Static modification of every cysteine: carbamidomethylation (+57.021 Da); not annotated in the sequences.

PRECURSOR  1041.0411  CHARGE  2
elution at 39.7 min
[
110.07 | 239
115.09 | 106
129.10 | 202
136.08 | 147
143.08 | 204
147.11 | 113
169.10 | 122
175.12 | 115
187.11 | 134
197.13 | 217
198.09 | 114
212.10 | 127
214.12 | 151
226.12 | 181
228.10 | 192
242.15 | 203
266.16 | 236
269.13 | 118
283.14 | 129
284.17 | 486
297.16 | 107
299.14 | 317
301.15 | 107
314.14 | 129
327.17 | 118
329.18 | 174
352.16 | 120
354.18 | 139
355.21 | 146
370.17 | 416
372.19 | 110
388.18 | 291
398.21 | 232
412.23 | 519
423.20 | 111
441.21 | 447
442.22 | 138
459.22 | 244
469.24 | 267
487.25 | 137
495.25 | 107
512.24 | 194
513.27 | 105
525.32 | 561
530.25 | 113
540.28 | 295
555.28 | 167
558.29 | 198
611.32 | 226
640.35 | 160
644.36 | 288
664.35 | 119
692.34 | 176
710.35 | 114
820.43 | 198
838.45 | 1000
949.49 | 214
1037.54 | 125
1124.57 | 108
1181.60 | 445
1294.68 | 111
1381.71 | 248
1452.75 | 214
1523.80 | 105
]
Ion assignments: 838.45 = y8, 525.32 = y5, 412.23 = y4, 284.17 = y2, 1181.60 = y12, 540.28 = b7-H2O, 469.24 = b6-H2O, 1381.71 = y14, 110.07 = imm H, 266.16 = y2-H2O, 398.21 = internal AQPT, 611.32 = b8-H2O, 949.49 = y9-NH3, 1452.75 = y15, 143.08 = b2, 242.15 = b3, 129.10 = y1-H2O, 558.29 = b7, 820.43 = y8-H2O, 226.12 = internal QP, 329.18 = b4, 555.28 = internal PTDLGA, 640.35 = y6, 214.12 = internal AAA, 355.21 = y3, 487.25 = b6, 187.11 = internal VS, 314.14 = internal PTD, 1037.54 = y10, 169.10 = internal VS-H2O, 327.17 = internal QPT, 147.11 = y1, 1294.68 = y13, 1124.57 = y11, 301.15 = internal GTAA, 297.16 = internal AQP, 115.09 = a2, 1523.80 = y16
Ranking:
1. AAVSGTAAASLGSAQPTDLGAHK | near certain
Mods: none
Chemical formula: C87H145N27O32
Mass error: +6.1 ppm
Intensity explained: 65%
Bond coverage: 18 of 22
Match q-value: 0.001
Observed mass: 2080.068 Da

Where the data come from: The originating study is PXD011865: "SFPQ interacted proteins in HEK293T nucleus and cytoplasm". Organism of origin: Homo sapiens. The study examines how the splicing factor SFPQ supports EMCV replication, including its relocation to the cytoplasm and interaction with ribosomal proteins. Endogenous SFPQ was immunoprecipitated from nuclear and cytoplasmic fractions of HEK293T cells, and interacting proteins were identified by mass spectrometry. The sample: strain: HEK293T; material: cytoplasmic fraction; extract: anti-SFPQ immunoprecipitation. Proteolysis was carried out with trypsin. How were the spectra acquired? On LTQ Orbitrap Elite, using HCD.